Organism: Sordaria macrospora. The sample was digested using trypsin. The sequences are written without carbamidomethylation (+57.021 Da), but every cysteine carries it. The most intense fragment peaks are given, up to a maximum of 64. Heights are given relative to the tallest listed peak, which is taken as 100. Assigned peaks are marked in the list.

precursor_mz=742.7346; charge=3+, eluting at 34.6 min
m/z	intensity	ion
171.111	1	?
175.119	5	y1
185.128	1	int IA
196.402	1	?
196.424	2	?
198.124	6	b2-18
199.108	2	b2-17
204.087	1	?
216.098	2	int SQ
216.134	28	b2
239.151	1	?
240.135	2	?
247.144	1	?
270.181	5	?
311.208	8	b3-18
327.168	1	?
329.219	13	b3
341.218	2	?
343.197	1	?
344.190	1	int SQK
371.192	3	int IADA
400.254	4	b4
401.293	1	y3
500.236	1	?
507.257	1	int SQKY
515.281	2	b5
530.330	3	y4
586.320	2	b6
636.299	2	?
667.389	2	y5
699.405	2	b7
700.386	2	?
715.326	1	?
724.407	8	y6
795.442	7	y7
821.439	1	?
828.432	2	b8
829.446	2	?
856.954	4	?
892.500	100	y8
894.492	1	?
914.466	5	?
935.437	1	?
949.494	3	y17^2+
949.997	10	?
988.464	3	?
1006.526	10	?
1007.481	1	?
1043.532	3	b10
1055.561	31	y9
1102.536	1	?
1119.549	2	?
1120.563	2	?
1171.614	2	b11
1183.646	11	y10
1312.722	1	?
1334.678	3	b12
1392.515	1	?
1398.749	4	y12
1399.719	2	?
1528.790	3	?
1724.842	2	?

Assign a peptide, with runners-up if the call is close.
SKIADALESQKYPAGHEIIR, 99%